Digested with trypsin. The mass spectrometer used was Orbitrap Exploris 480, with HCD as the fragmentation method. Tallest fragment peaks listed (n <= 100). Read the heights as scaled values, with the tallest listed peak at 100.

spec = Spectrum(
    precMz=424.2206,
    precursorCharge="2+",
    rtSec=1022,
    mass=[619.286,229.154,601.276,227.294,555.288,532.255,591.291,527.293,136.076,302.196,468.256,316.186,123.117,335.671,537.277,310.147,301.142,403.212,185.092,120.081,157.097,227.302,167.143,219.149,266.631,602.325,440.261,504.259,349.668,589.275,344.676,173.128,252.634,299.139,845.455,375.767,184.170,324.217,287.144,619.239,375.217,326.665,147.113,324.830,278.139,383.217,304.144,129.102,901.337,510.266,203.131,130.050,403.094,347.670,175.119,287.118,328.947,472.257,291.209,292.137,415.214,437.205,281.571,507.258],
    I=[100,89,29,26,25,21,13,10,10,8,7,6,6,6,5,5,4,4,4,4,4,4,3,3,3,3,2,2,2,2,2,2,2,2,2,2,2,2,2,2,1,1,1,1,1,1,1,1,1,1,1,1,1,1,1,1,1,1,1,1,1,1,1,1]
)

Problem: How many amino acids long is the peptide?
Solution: Residue count: 7.

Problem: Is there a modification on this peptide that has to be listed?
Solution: Yes, list oxidation on M2.

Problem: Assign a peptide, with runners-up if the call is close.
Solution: RM[+15.9949]VESPL
Estimated confidence: highly likely
Alternatives: none

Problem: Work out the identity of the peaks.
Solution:
- 157.097: int SP-CO
- 185.092: int SP
- 229.154: y2+
- 266.631: b4++
- 287.118: b2-NH3+
- 301.142: b5-H2O++
- 304.144: b2+
- 310.147: b5++
- 316.186: y3+
- 349.668: b6-H2O++
- 375.217: a3+
- 403.212: b3+
- 415.214: prec-H2O++
- 468.256: b4-CH4SO+
- 504.259: a4+
- 532.255: b4+
- 555.288: b5-CH4SO+
- 591.291: a5+
- 601.276: b5-H2O+
- 619.286: b5+

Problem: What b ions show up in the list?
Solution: b2, b3, b4 and b5.

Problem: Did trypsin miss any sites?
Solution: After R1; 1 in total.

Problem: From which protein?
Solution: Urea transporter 1 (SLC14A1, Q13336), residues 383 to 389.

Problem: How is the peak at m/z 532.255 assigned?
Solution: The peak at m/z 532.255 comes from b4+, that is, the first 4 residues (RMVE), charge 1+.